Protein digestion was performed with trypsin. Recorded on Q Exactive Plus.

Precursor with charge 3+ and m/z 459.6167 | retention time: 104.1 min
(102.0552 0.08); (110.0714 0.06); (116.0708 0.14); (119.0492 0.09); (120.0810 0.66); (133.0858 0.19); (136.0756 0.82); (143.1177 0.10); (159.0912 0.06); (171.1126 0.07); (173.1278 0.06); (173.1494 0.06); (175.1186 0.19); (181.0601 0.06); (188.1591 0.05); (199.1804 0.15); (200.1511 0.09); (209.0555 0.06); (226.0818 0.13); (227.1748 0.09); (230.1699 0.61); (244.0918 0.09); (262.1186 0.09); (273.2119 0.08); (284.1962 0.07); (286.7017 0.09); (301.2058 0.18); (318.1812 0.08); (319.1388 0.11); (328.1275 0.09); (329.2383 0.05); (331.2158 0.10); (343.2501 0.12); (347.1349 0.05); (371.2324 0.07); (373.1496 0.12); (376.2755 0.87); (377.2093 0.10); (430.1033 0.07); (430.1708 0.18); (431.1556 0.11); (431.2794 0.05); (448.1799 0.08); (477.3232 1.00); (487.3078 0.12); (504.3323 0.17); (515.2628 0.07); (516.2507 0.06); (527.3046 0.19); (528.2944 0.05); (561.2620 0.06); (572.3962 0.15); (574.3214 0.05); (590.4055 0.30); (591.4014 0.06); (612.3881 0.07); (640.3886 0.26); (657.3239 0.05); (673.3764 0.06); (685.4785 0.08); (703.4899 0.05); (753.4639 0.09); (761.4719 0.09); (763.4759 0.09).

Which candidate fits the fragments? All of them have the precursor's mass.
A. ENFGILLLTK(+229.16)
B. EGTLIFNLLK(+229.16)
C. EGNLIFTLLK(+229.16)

Option A. Matched b and y ions stand at 7 for A, 1 for B and 2 for C.

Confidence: 99%
Annotation:
mz,ion
477.32,y2
376.28,y1
120.08,imm(F)
230.17,cleaved tag
590.41,y3
430.17,b4-H2O
572.40,y3-H2O
199.18,int. IL-CO
226.08,b2-H2O
373.15,b3-H2O
431.16,b4-NH3
319.14,int. NFG
143.12,int. GI-CO
244.09,b2
262.12,int. NF
227.17,int. IL
286.70,y3-H2O^2+
448.18,b4
685.48,y4-H2O
102.06,a1
318.18,int. FGI
284.20,int. GIL
171.11,int. GI
561.26,b5
703.49,y4
657.32,b6-NH3